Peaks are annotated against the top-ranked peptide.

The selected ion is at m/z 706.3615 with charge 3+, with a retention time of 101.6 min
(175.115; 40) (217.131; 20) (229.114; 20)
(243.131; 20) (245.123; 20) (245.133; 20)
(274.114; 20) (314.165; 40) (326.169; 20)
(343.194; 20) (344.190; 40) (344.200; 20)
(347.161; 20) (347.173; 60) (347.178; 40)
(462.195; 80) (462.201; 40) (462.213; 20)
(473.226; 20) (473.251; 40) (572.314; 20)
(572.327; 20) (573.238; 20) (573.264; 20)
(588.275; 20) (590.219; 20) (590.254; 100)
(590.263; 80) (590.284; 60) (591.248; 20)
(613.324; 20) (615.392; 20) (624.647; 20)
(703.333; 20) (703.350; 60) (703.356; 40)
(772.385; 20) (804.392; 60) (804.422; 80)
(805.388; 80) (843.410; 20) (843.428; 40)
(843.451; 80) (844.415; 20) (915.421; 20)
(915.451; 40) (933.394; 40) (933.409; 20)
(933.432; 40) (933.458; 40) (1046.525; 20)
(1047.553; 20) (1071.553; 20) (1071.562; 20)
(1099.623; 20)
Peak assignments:
- 347.173: y3 +GDR
- 462.195: y4 +D
- 590.254: y5 +Q
- 703.333: y6 +L
- 804.392: y7 +T
- 933.432: y8 +E
- 1046.525: y9 +L
- 229.114: b2 +LD
- 326.169: b3 +P
- 473.251: b4 +F
- 572.314: b5 +V
- 1071.553: b10
- 573.238: y5-NH3
- 915.421: y8-H2O
- 344.200: int PFV
Peptide: LDPFVEGLEALETLQDGDR
Certainty: 99%
PTMs: none; Calculated monoisotopic mass: 2116.0324 Da; Explained intensity: 30%; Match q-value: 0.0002; Protein: Fe-hydrogenase assembly protein (HydEF, Q6PSL5); Organism: Chlamydomonas reinhardtii; Neutral mass: 2116.063 Da

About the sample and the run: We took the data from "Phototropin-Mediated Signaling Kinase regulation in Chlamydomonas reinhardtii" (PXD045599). Taxonomy: Chlamydomonas reinhardtii. The digesting enzyme was trypsin. Instrument for these spectra: TripleTOF 5600.